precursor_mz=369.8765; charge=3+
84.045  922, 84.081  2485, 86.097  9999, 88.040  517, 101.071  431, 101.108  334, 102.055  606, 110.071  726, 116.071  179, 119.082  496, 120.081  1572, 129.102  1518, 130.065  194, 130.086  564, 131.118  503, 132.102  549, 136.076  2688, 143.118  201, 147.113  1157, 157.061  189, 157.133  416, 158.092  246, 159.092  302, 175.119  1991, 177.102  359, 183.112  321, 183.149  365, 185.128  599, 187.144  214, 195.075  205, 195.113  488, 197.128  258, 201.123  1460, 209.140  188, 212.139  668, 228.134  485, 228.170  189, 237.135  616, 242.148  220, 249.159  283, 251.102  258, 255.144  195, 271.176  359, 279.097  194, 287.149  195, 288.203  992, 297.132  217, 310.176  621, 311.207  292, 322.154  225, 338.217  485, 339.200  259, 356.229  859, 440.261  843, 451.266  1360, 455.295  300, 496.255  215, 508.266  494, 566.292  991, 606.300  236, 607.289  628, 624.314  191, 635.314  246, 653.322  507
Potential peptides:
#1 KVQVSDYIR [very high, 99%]
Calculated monoisotopic mass: 1106.6084 Da
Matched intensity: 58%
Cleavages seen: 7 of 8
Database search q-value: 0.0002
Source protein: peptidylprolyl isomerase (fkbp9, Q6DBZ1)
Species: Danio rerio
Neutral mass: 1106.608 Da
Annotation: 84.05 (imm. Q-NH3), 84.08 (imm. K-NH3), 86.10 (imm. L/I), 88.04 (imm. D), 101.07 (imm. Q), 101.11 (a1), 136.08 (imm. Y), 158.09 (y1-NH3), 175.12 (y1), 228.13 (int. VQ), 228.17 (b2), 251.10 (int. DY-CO), 271.18 (y2-NH3), 279.10 (int. DY), 288.20 (y2), 338.22 (b3-H2O), 339.20 (b3-NH3), 356.23 (b3), 451.27 (y3), 455.30 (b4), 566.29 (y4), 635.31 (y5-H2O), 653.32 (y5)

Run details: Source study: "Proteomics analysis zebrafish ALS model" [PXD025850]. This sample is of Danio rerio origin. Proteomics of 6 day old zebrafish larvae comparing a stable C9orf72 knockdown line (C9-miR, synthetic miRNA) with wild-type siblings. The study asks how reduced C9orf72 function alters the larval proteome in an ALS/FTD model. Experimental condition: material: whole larvae; time: 6 days post fertilization. Enzymatic digestion was performed using trypsin. Instrument used: Q Exactive.